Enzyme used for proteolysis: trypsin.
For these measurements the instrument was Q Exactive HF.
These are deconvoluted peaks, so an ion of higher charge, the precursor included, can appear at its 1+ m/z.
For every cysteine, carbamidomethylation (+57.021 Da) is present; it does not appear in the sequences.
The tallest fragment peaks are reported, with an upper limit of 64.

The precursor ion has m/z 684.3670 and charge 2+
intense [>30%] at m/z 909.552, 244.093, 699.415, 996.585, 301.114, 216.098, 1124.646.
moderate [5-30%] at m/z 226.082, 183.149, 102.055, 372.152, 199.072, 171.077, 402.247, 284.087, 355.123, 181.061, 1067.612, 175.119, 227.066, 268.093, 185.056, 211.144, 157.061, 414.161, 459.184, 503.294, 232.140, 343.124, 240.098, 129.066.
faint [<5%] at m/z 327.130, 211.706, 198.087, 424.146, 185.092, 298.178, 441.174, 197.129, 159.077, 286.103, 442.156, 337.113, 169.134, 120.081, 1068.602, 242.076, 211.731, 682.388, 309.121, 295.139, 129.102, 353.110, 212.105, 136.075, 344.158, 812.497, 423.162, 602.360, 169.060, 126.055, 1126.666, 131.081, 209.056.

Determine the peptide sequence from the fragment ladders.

With a charge of 2+, the precursor at m/z 684.3670 amounts to 1366.719 Da as a neutral molecule.

The y series is read from the C-terminus and starts from water plus a proton (19.018):
y1 175.119: +156.101 = R
y2 232.140: +57.021 = G
y4 402.247: +170.107 = a gap that may be A + V, or G + L/I (this step gives no order)
y5 503.294: +101.047 = T
y6 602.360: +99.066 = V
y7 699.415: +97.055 = P
y8 812.497: +113.082 = L/I
y9 909.552: +97.055 = P
y10 996.585: +87.033 = S
y11 1067.612: +71.027 = A
y12 1124.646: +57.034 = G
From: last y ion; to: whole peptide (MH+); difference: 243.08 = a gap that may be D + Q, or E + N (this step gives no order)

For the b series, read from the N-terminus and start from a proton (1.007):
b2 244.093: +243.086 = a gap that may be D + Q, or E + N, or G + W (this step gives no order)
b3 301.114: +57.021 = G
b4 372.152: +71.038 = A
b5 459.184: +87.032 = S

Reading, N- to C-terminus: <243.086>GASPLPVT<170.107>GR (unresolved stretches are given as masses). Mass does not tell L from I, so L stands for either.

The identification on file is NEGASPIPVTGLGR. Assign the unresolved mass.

- NE: calculated 243.086, observed 243.086
- GL: calculated 170.106, observed 170.107
Calculated mass 1366.720 Da; observed 1366.719 Da.

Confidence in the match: 99%
Ion assignments: 175.119 (y1); 232.140 (y2); 402.247 (y4); 503.294 (y5); 602.360 (y6); 699.415 (y7); 812.497 (y8); 909.552 (y9); 996.585 (y10); 1067.612 (y11); 1124.646 (y12); 244.093 (b2); 301.114 (b3); 372.152 (b4); 459.184 (b5); 682.388 (y7-17); 226.082 (b2-18); 227.066 (b2-17); 284.087 (b3-17); 355.123 (b4-17); 441.174 (b5-18); 442.156 (b5-17); 216.098 (a2); 344.158 (a4); 129.066 (GA internal); 131.081 (AS-28 internal); 159.077 (AS internal); 169.134 (PV-28 internal); 183.149 (PI-28 internal); 185.092 (SP internal); 197.129 (PV internal); 211.144 (PI internal); 298.178 (SPI internal); 102.055 (imm E)